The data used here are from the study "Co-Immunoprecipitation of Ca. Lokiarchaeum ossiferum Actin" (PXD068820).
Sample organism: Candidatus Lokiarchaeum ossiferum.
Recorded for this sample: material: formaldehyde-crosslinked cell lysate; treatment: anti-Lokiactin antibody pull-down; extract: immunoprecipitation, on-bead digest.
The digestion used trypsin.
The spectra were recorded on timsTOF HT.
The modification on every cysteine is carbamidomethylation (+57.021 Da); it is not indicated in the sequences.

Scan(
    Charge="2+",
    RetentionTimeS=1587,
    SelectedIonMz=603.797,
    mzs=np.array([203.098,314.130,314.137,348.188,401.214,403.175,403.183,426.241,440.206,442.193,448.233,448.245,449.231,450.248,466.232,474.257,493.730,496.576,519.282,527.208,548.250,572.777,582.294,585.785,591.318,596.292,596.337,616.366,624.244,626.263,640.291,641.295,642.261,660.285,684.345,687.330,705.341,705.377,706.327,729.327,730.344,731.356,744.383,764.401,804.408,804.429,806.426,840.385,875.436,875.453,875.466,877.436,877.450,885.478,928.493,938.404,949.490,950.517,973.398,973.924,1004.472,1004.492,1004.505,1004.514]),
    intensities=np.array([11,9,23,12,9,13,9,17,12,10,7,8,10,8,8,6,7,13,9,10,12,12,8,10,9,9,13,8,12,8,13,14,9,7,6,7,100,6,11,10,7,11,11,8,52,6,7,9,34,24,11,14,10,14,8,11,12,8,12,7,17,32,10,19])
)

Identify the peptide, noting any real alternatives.
1) TTEAVDAATAEK, probability 99%

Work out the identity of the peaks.
b3-H2O 314.137, b4 403.183, y4 448.245, y5 519.282, y7-H2O 687.330, y7 705.341, y8 804.408, y9 875.453, y10 1004.492

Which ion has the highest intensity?
For m/z 705.341, the assignment is y7: the last 7 residues (DAATAEK), charge 1+.